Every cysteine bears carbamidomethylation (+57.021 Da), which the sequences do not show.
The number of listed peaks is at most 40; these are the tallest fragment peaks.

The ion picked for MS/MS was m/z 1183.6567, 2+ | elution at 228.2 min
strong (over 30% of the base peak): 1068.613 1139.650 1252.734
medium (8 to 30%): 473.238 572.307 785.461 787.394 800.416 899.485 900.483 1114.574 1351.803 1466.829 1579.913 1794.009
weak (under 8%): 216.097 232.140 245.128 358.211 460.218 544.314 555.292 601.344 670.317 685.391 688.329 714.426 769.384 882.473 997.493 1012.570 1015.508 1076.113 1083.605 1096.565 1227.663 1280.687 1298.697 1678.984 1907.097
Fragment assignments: 232.140 y2 | 544.314 y5 | 601.344 y6 | 714.426 y7 | 785.461 y8 | 1068.613 y11 | 1139.650 y12 | 1252.734 y13 | 1351.803 y14 | 1466.829 y15 | 1579.913 y16 | 1678.984 y17 | 1794.009 y18 | 1907.097 y19 | 1076.113 y21 2+ | 216.097 b2 | 460.218 b4 | 688.329 b6 | 787.394 b7 | 900.483 b8 | 1015.508 b9 | 1114.574 b10 | 1227.663 b11 | 1298.697 b12 | 555.292 b5-H2O | 670.317 b6-H2O | 769.384 b7-H2O | 882.473 b8-H2O | 997.493 b9-H2O | 1096.565 b10-H2O | 1280.687 b12-H2O | 245.128 internal PF | 358.211 internal PFL | 473.238 internal PFLD | 572.307 internal PFLDV | 685.391 internal PFLDVL
Possible peptides:
1) SQPFLDVLDVLAPSVALGQAIGR (99%)
Theoretical neutral mass: 2365.3005 Da; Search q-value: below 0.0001; Observed mass: 2365.299 Da; Stretches of unproven order: S1-Q2, P3-F4, P13-V15, Q19-I21, G22-R23

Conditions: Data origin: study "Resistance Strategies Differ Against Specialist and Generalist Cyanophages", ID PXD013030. Sample conditions: organism: Synechococcus; treatment: uninfected. The proteins were cleaved with trypsin. MS instrument: Q Exactive | fragmentation: HCD.